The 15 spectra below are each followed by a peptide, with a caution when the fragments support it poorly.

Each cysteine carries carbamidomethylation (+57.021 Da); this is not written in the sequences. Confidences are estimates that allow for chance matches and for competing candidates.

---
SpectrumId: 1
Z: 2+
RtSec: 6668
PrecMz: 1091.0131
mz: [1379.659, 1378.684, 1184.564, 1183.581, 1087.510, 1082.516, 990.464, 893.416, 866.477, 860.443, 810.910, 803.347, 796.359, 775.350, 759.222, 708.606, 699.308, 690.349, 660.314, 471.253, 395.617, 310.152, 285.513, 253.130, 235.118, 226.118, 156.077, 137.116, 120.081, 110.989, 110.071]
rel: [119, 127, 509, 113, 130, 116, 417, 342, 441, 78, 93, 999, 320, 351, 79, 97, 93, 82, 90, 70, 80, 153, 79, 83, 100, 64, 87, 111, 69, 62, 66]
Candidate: YGPQYGHPPPPPPPPEYGPH, 99%
Mods: none; Bond coverage: 10 of 19; Protein's organism: Homo sapiens; Observed mass: 2180.012 Da
Explained peaks: 110.071 = immonium H | 156.077 = y1 | 226.118 = internal PQ | 235.118 = y2-H2O | 253.130 = y2 | 310.152 = y3 | 699.308 = y6 | 775.350 = a7 | 796.359 = y7 | 803.347 = b7 | 893.416 = y8 | 990.464 = y9 | 1082.516 = parent-NH3++ | 1087.510 = y10 | 1184.564 = y11 | 1378.684 = y13

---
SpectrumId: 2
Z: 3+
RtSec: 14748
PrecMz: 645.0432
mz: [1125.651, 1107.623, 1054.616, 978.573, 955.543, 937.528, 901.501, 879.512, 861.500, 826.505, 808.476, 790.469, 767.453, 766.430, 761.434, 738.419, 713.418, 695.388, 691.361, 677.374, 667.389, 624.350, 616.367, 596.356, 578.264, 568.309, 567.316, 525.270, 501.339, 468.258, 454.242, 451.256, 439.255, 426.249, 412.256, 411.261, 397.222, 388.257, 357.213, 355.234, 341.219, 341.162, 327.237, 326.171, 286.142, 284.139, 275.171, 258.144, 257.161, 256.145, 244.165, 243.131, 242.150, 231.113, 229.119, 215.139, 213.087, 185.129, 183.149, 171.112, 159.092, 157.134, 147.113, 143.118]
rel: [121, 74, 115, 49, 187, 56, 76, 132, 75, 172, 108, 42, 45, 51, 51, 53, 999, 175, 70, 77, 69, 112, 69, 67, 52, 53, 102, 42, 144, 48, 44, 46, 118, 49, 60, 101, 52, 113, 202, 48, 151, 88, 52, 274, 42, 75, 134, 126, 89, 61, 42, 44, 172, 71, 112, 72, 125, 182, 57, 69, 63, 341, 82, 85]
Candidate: ALGLGPWLAVEIPDLIQK, 99%
Mods: none; Bond coverage: 15 of 17; Protein's organism: Homo sapiens; Observed mass: 1932.108 Da
Explained peaks: 143.118 = internal LG-CO | 147.113 = y1 | 157.134 = a2 | 159.092 = immonium W | 171.112 = internal LG | 185.129 = b2 | 213.087 = internal PD | 229.119 = internal VE | 242.150 = b3 | 256.145 = internal PW-CO | 257.161 = y2-H2O | 258.144 = y2-NH3 | 275.171 = y2 | 284.139 = internal PW | 326.171 = internal IPD | 327.237 = a4 | 341.162 = internal GPW | 341.219 = internal LGLG | 355.234 = b4 | 357.213 = y6++ | 388.257 = y3 | 397.222 = internal PWL | 412.256 = b5 | 439.255 = internal VEIP | 454.242 = internal LGPW | 468.258 = internal PWLA | 501.339 = y4 | 567.316 = internal PDLIQ | 616.367 = y5 | 667.389 = a7 | 677.374 = b7-H2O | 695.388 = b7 | 713.418 = y6 | 761.434 = y13++ | 790.469 = b8-H2O | 808.476 = b8 | 826.505 = y7 | 861.500 = b9-H2O | 879.512 = b9 | 937.528 = y8-H2O | 955.543 = y8 | 978.573 = b10 | 1054.616 = y9 | 1107.623 = b11 | 1125.651 = y10

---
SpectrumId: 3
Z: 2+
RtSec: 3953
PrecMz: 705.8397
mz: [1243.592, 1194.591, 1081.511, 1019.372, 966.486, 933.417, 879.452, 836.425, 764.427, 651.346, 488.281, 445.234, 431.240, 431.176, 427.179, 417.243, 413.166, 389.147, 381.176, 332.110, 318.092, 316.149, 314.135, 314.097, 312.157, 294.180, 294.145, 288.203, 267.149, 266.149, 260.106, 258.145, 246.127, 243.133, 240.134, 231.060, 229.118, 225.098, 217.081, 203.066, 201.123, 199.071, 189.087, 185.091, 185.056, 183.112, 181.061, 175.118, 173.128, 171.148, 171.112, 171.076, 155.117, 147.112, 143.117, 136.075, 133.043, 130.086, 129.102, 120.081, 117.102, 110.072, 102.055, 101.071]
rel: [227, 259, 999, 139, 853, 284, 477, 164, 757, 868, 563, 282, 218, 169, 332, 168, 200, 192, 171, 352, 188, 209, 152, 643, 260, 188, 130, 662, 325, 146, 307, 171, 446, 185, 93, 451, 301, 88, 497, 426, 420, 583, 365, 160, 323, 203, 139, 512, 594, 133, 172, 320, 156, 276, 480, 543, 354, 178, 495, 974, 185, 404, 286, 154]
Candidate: ESLDSDLYAELR, 99%
Mods: none; Bond coverage: 10 of 11; Protein's organism: Homo sapiens; Observed mass: 1409.665 Da
Explained peaks: 102.055 = a1 | 136.075 = immonium Y | 173.128 = internal SL-CO | 175.118 = y1 | 183.112 = internal SL-H2O | 185.056 = internal DS-H2O | 189.087 = a2 | 199.071 = b2-H2O | 201.123 = internal SL | 203.066 = internal DS | 217.081 = b2 | 229.118 = internal LD | 243.133 = internal EL | 288.203 = y2 | 312.157 = b3-H2O | 316.149 = internal SLD | 318.092 = internal DSD | 417.243 = y3 | 427.179 = b4-H2O | 431.176 = internal LDSD | 488.281 = y4 | 651.346 = y5 | 764.427 = y6 | 879.452 = y7 | 966.486 = y8 | 1081.511 = y9 | 1194.591 = y10

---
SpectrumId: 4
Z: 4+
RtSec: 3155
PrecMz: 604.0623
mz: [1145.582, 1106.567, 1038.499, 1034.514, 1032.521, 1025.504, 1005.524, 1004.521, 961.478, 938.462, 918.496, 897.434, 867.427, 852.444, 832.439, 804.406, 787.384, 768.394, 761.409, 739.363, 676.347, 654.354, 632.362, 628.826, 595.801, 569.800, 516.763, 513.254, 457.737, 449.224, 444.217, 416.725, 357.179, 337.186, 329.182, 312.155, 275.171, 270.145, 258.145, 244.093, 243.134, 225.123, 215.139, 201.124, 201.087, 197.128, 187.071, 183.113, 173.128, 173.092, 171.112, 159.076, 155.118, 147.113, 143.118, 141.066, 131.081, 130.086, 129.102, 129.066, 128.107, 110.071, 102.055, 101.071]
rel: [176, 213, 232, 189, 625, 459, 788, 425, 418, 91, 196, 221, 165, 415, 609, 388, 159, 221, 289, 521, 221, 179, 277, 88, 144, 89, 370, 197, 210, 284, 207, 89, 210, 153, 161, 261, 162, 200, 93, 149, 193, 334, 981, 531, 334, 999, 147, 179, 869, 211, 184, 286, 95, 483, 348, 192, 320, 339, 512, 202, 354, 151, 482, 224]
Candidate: ELSAERPLNEQIAEAEEDKIK as its M+1 isotope, 90%
Mods: none; Bond coverage: 7 of 20; Protein's organism: Homo sapiens; Observed mass: 2412.220 Da (M+1 peak)
Explained peaks: 101.071 = immonium Q | 102.055 = a1 | 129.102 = y1-H2O | 130.086 = y1-NH3 | 147.113 = y1 | 215.139 = a2 | 225.123 = b2-H2O | 243.134 = b2 | 312.155 = b3-H2O | 357.179 = internal LNE | 416.725 = y7++ | 444.217 = internal SAER | 516.763 = y9++ | 628.826 = y11-NH3++ | 632.362 = y5 | 761.409 = y6 | 832.439 = y7 | 961.478 = y8 | 1032.521 = y9

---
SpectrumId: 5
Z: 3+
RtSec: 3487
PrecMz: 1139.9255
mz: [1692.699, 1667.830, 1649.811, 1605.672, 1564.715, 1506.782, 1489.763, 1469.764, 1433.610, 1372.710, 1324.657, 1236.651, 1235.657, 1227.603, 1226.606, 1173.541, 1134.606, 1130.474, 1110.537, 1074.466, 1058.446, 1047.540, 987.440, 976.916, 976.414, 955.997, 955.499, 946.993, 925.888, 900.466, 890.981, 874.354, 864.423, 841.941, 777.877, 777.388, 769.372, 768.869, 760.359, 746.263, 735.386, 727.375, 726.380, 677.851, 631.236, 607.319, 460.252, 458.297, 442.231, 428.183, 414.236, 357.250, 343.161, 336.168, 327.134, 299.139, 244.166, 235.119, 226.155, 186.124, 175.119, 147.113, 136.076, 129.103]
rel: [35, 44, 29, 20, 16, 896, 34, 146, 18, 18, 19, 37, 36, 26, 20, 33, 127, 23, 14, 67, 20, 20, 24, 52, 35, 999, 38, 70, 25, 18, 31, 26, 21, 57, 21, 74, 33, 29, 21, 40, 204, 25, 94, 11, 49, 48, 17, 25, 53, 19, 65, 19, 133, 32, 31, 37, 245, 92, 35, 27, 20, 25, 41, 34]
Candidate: MQNPRVLAALQERLDNVPHTPSSYIETLPK, 90%
Mods: none; Bond coverage: 10 of 29; Protein's organism: Homo sapiens; Observed mass: 3416.755 Da
Explained peaks: 129.103 = y1-H2O | 136.076 = immonium Y | 147.113 = y1 | 226.155 = y2-H2O | 235.119 = internal PH | 244.166 = y2 | 336.168 = internal PHT | 343.161 = internal LDN | 357.250 = y3 | 442.231 = internal ALQE | 458.297 = y4 | 677.851 = y12-H2O++ | 735.386 = y13++ | 841.941 = y15++ | 946.993 = y17-H2O++ | 955.997 = y17++ | 1134.606 = y10 | 1235.657 = y11 | 1236.651 = y11 M+1 | 1372.710 = y12 | 1469.764 = y13

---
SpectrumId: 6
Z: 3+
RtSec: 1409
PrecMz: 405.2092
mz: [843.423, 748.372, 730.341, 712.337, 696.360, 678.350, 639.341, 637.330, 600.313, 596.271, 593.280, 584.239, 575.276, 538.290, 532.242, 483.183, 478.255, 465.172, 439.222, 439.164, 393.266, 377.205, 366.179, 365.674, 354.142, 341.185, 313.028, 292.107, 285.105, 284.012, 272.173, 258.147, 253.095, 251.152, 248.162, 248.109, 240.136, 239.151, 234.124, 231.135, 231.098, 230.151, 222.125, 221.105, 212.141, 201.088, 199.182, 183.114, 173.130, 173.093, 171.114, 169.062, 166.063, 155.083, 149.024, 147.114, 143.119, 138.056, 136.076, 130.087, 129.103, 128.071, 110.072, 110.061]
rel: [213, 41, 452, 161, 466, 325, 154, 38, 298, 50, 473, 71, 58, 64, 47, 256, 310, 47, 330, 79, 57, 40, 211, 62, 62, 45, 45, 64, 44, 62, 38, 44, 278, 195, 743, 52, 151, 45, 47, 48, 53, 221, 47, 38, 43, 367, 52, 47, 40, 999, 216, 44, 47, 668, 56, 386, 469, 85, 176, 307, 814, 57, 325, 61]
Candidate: AEGIIHDTETK, 99%
Mods: none; Bond coverage: 8 of 10; Protein's organism: Homo sapiens; Observed mass: 1212.606 Da
Explained peaks: 110.072 = immonium H | 129.103 = y1-H2O | 130.087 = y1-NH3 | 143.119 = internal GI-CO | 147.114 = y1 | 171.114 = internal GI | 173.093 = a2 | 201.088 = b2 | 230.151 = y2-H2O | 231.098 = internal TE | 231.135 = y2-NH3 | 248.162 = y2 | 251.152 = internal IH | 253.095 = internal HD | 354.142 = internal HDT | 365.674 = y6++ | 366.179 = internal IHD | 377.205 = y3 | 478.255 = y4 | 483.183 = internal HDTE | 575.276 = y5-H2O | 593.280 = y5 | 712.337 = y6-H2O | 730.341 = y6 | 843.423 = y7

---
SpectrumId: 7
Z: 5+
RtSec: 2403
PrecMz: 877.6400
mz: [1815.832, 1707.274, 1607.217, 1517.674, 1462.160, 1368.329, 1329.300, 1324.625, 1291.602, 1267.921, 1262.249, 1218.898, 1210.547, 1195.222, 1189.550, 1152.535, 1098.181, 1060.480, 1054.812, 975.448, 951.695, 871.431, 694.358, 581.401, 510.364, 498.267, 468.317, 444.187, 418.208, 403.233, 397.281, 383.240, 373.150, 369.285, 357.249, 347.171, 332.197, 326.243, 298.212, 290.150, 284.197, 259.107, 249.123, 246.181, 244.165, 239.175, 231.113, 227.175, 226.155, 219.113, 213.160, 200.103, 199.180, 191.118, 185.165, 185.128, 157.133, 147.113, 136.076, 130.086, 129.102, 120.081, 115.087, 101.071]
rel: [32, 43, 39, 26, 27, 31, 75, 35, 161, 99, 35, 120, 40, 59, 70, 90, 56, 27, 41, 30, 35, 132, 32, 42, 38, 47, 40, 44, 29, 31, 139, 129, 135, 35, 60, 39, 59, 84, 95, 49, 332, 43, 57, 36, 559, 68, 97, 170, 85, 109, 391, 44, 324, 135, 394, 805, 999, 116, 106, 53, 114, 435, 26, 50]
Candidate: ALVLIAFAQYLQQCPFEDHVKLVNEVTEFAKTCVADES as its M+1 isotope, 50% or something else, 50%
Observed mass: 4383.164 Da (M+1 peak)
Explained peaks: 101.071 = immonium Q | 120.081 = immonium F | 136.076 = immonium Y | 157.133 = a2 | 185.128 = b2 | 284.197 = b3 | 290.150 = internal AFA | 298.212 = internal LIA | 326.243 = internal LVL | 332.197 = internal IAF | 347.171 = internal FAQ | 369.285 = a4 | 397.281 = b4 | 403.233 = internal IAFA | 418.208 = internal AFAQ | 510.364 = b5 | 581.401 = b6 | 975.448 = y25+++

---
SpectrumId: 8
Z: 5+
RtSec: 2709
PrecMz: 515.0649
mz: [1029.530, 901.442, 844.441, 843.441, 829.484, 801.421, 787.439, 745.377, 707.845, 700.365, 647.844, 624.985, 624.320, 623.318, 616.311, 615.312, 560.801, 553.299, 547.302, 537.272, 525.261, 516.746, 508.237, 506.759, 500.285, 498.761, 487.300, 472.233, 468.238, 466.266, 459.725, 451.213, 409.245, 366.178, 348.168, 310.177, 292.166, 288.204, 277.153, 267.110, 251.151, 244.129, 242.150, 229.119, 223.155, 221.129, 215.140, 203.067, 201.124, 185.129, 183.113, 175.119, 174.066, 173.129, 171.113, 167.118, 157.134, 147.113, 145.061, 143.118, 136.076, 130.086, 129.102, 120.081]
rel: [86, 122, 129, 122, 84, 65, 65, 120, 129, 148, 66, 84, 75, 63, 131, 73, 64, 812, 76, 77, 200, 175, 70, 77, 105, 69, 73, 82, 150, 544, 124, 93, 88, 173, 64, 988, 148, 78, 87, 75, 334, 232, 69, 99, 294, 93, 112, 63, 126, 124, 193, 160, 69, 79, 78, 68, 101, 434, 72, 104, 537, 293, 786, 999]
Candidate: HLDKAQQNNVEHKVETFSGVYK, 99%
Mods: none; Bond coverage: 14 of 21; Protein's organism: Homo sapiens; Observed mass: 2570.288 Da
Explained peaks: 120.081 = immonium F | 129.102 = y1-H2O | 130.086 = y1-NH3 | 136.076 = immonium Y | 145.061 = internal SG | 147.113 = y1 | 201.124 = internal LD-CO | 223.155 = a2 | 229.119 = internal LD | 244.129 = internal DK | 251.151 = b2 | 267.110 = internal EH | 277.153 = y5++ | 292.166 = y2-H2O | 310.177 = y2 | 348.168 = b3-H2O | 366.178 = b3 | 409.245 = y3 | 459.725 = b8-NH3++ | 466.266 = y4 | 468.238 = b8++ | 472.233 = b12+++ | 506.759 = y9-NH3++ | 516.746 = b9-NH3++ | 525.261 = b9++ | 547.302 = b5-H2O | 553.299 = y5 | 647.844 = y11++ | 700.365 = y6 | 707.845 = b12++ | 801.421 = y7 | 1029.530 = y9

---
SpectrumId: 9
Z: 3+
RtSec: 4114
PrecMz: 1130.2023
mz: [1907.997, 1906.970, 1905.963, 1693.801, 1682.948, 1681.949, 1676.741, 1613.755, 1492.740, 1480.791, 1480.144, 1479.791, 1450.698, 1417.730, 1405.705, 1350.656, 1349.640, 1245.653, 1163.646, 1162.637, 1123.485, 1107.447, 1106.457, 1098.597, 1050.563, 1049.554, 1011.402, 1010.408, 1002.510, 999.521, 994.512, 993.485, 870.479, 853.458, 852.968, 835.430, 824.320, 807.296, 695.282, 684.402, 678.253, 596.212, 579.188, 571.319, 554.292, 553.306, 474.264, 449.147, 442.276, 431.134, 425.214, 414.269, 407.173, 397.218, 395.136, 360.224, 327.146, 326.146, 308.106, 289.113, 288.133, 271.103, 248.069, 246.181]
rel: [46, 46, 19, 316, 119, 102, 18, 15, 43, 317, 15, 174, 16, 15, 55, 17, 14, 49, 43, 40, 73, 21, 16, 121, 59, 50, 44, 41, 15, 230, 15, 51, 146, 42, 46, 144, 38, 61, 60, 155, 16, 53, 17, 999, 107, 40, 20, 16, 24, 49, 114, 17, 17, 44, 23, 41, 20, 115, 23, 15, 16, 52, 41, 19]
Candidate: [Carbamyl]-M[Oxidation]KEVDEQMLSVQSKNSSYFVEWIPNNVK, 45% or [Carbamyl]-MKEVDEQM[Oxidation]LSVQSKNSSYFVEWIPNNVK, 45%
Too few site-determining ions to place the modification firmly.
Protein's organism: Homo sapiens; Observed mass: 3387.585 Da
Explained peaks, taking the likeliest candidate: 246.181 = y2 | 271.103 = internal NSS-H2O | 289.113 = internal NSS | 326.146 = internal PNN | 360.224 = y3 | 425.214 = internal PNNV | 474.264 = y4 | 554.292 = y5-NH3 | 571.319 = y5 | 684.402 = y6 | 853.458 = y7-NH3 | 870.479 = y7 | 999.521 = y8 | 1098.597 = y9 | 1245.653 = y10

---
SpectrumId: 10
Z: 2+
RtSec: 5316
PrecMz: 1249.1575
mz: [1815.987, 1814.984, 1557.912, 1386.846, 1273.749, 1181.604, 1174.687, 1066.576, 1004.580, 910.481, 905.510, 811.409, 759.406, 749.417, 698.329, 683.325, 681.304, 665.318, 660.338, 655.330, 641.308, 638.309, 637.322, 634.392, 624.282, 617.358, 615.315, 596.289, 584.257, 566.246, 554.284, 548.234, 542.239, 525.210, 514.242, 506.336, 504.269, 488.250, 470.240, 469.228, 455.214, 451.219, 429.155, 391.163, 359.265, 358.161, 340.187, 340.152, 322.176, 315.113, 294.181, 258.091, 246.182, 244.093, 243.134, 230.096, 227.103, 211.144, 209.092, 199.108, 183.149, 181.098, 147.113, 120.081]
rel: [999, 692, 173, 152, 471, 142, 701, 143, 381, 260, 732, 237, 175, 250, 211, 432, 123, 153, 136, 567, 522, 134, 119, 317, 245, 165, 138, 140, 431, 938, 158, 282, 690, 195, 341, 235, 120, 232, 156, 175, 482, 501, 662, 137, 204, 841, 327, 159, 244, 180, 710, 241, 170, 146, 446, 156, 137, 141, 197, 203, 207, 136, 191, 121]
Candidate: EPIEDVPCGNIVGLVGVDQFLVK, 99%
Mods: only the fixed ones; Bond coverage: 17 of 22; Protein's organism: Homo sapiens; Observed mass: 2496.300 Da
Explained peaks: 120.081 = immonium F | 147.113 = y1 | 183.149 = internal PI-CO | 199.108 = a2 | 209.092 = b2-H2O | 211.144 = internal PI | 227.103 = b2 | 230.096 = internal PC-CO | 243.134 = internal IE | 244.093 = internal DQ | 246.182 = y2 | 258.091 = internal PC | 315.113 = internal PCG | 322.176 = b3-H2O | 340.152 = internal IED-H2O | 340.187 = b3 | 358.161 = internal IED | 359.265 = y3 | 391.163 = internal DQF | 429.155 = internal PCGN | 451.219 = b4-H2O | 455.214 = internal PIED | 469.228 = b4 | 506.336 = y4 | 542.239 = internal PCGNI | 554.284 = internal PIEDV | 566.246 = b5-H2O | 584.257 = b5 | 634.392 = y5 | 641.308 = internal PCGNIV | 655.330 = a6 | 665.318 = b6-H2O | 683.325 = b6 | 749.417 = y6 | 905.510 = y8 | 1004.580 = y9 | 1174.687 = y11 | 1273.749 = y12 | 1386.846 = y13 | 1557.912 = y15 | 1814.984 = y17 | 1815.987 = y17 M+1

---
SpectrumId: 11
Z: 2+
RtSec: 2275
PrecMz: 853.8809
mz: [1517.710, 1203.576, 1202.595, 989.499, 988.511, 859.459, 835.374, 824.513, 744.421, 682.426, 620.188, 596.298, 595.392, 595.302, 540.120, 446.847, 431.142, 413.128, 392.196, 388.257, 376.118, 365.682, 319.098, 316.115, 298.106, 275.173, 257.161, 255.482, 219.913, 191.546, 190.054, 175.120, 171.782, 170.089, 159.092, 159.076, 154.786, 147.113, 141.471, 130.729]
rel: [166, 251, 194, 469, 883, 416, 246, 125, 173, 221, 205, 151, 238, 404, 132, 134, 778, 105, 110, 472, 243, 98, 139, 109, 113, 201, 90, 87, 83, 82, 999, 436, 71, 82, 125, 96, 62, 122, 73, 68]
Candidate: [Acetyl]-M[Oxidation]EGEDVEDDQLLQK, 99%
Mods: acetylation on the N-terminus and oxidation on M1; Bond coverage: 11 of 13; Protein's organism: Homo sapiens; Observed mass: 1705.747 Da
Explained peaks: 147.113 = y1 | 190.054 = b1 | 257.161 = y2-H2O | 275.173 = y2 | 298.106 = internal EGE-H2O | 316.115 = internal EGE | 319.098 = b2 | 376.118 = b3 | 388.257 = y3 | 431.142 = internal EGED | 620.188 = b5 | 744.421 = y6 | 859.459 = y7 | 988.511 = y8 | 1202.595 = y10 | 1517.710 = y13

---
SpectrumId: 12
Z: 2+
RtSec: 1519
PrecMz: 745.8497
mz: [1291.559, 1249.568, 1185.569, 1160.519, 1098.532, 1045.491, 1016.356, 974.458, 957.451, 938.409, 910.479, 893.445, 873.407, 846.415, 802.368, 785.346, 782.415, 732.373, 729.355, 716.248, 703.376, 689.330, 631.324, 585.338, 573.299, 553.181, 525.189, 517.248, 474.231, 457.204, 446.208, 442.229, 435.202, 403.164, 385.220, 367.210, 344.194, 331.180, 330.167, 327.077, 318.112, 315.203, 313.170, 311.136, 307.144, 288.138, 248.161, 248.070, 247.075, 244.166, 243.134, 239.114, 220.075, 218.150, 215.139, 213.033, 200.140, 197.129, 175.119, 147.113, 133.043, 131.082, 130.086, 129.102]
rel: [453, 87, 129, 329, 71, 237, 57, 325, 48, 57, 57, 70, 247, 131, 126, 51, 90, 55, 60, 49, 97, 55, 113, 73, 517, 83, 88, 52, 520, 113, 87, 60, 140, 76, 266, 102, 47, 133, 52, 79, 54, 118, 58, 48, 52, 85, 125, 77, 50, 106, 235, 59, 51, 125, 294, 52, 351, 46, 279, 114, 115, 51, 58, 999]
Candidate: AKMDATANDVPSDR, 99%
Mods: none; Bond coverage: 9 of 13; Protein's organism: Homo sapiens; Observed mass: 1489.685 Da
Explained peaks: 175.119 = y1 | 197.129 = internal VP | 200.140 = b2 | 247.075 = internal MD | 313.170 = b3-H2O | 318.112 = internal MDA | 331.180 = b3 | 446.208 = b4 | 457.204 = y4-NH3 | 474.231 = y4 | 517.248 = b5 | 573.299 = y5 | 689.330 = b7 | 802.368 = y7 | 873.407 = y8 | 974.458 = y9 | 1045.491 = y10 | 1160.519 = y11 | 1291.559 = y12

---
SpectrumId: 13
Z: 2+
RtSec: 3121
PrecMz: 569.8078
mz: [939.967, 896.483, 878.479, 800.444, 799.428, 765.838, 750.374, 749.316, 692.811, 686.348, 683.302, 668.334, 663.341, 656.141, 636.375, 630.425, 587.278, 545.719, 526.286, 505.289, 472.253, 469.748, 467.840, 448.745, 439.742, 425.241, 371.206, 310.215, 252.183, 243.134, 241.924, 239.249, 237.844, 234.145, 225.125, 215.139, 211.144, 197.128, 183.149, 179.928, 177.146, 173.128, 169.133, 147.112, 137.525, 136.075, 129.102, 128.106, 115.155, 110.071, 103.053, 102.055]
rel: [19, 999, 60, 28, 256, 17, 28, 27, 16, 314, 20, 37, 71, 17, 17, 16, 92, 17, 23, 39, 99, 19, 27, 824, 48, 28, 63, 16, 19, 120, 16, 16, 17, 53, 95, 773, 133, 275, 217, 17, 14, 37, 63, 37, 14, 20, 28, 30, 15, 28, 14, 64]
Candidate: [Acetyl]-SLPLVDTHSK, 99%
Mods: acetylation on the N-terminus; Bond coverage: 9 of 9; Protein's organism: Homo sapiens; Observed mass: 1137.601 Da
Explained peaks: 102.055 = a1 | 110.071 = immonium H | 129.102 = y1-H2O | 147.112 = y1 | 183.149 = internal LP-CO | 211.144 = internal LP | 215.139 = a2 | 225.125 = b2-H2O | 234.145 = y2 | 243.134 = b2 | 371.206 = y3 | 425.241 = internal PLVD | 439.742 = y8-H2O++ | 448.745 = y8++ | 472.253 = y4 | 505.289 = y9++ | 526.286 = internal PLVDT | 587.278 = y5 | 663.341 = internal PLVDTH | 668.334 = y6-H2O | 686.348 = y6 | 799.428 = y7 | 878.479 = y8-H2O | 896.483 = y8

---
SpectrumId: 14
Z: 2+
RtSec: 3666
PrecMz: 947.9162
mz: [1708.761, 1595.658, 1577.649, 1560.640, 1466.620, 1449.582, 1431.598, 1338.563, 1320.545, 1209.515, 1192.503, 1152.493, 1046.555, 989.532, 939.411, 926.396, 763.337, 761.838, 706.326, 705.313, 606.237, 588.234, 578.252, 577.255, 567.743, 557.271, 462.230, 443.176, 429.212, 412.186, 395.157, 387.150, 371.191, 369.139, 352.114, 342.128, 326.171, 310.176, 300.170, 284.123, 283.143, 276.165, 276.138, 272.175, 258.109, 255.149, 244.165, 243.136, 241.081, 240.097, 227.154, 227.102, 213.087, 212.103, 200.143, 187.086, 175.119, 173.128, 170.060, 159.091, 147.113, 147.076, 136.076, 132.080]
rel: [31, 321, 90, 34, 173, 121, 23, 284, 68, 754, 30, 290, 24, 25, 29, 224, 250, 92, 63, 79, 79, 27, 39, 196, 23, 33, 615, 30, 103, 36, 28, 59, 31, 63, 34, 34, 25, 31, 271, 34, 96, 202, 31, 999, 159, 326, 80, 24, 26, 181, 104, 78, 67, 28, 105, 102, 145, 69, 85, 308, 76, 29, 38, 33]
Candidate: WIEQEGPEYWDGETR, 99%
Mods: none; Bond coverage: 11 of 14; Observed mass: 1893.818 Da
Explained peaks: 136.076 = immonium Y | 159.091 = immonium W | 175.119 = y1 | 227.102 = internal PE | 240.097 = internal EQ-H2O | 243.136 = internal IE | 258.109 = internal EQ | 272.175 = a2 | 276.165 = y2 | 284.123 = internal EGP | 300.170 = b2 | 369.139 = internal EQE-H2O | 371.191 = internal IEQ | 387.150 = internal EQE | 429.212 = b3 | 462.230 = y4 | 557.271 = b4 | 567.743 = y9-H2O++ | 577.255 = y5 | 763.337 = y6 | 926.396 = y7 | 939.411 = parent-NH3++ | 1152.493 = y9 | 1209.515 = y10 | 1320.545 = y11-H2O | 1338.563 = y11 | 1449.582 = y12-NH3 | 1466.620 = y12 | 1577.649 = y13-H2O | 1595.658 = y13

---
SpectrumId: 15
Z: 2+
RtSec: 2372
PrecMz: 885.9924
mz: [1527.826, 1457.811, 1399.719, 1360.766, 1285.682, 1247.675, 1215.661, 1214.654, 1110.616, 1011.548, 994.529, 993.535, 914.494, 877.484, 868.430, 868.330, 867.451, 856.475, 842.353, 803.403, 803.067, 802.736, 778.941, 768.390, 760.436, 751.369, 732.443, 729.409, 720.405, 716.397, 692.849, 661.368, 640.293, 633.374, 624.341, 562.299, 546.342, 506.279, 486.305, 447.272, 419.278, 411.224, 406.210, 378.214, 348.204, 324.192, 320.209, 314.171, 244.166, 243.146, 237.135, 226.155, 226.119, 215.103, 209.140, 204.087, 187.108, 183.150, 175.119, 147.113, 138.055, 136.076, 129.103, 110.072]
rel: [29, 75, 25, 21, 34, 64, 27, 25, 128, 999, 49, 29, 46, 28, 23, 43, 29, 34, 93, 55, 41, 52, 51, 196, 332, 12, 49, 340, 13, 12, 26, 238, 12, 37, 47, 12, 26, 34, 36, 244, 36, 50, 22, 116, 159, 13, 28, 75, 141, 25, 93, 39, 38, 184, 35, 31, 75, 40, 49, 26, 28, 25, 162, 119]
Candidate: N[Deamidated]VVPIHVPPTTENKPK, 99%
Mods: deamidation on N1; Bond coverage: 12 of 15; Protein's organism: Homo sapiens; Observed mass: 1769.970 Da
Explained peaks: 110.072 = immonium H | 129.103 = y1-H2O | 147.113 = y1 | 187.108 = a2 | 209.140 = internal HV-CO | 215.103 = b2 | 226.155 = y2-H2O | 237.135 = internal HV | 243.146 = internal NK | 244.166 = y2 | 314.171 = b3 | 348.204 = internal PIH | 411.224 = b4 | 447.272 = internal VPIH | 486.305 = y4 | 506.279 = y9++ | 624.341 = y11++ | 633.374 = a6 | 640.293 = internal PPTTEN | 661.368 = b6 | 716.397 = y6 | 720.405 = y13-H2O++ | 729.409 = y13++ | 732.443 = a7 | 760.436 = b7 | 778.941 = y14++ | 877.484 = parent-NH3++ | 914.494 = y8 | 993.535 = y9-H2O | 994.529 = y9-NH3 | 1011.548 = y9 | 1110.616 = y10 | 1247.675 = y11 | 1285.682 = b12 | 1360.766 = y12 | 1399.719 = b13 | 1457.811 = y13 | 1527.826 = b14

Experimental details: Sample species: Homo sapiens. The technique used to fragment the peptides was HCD.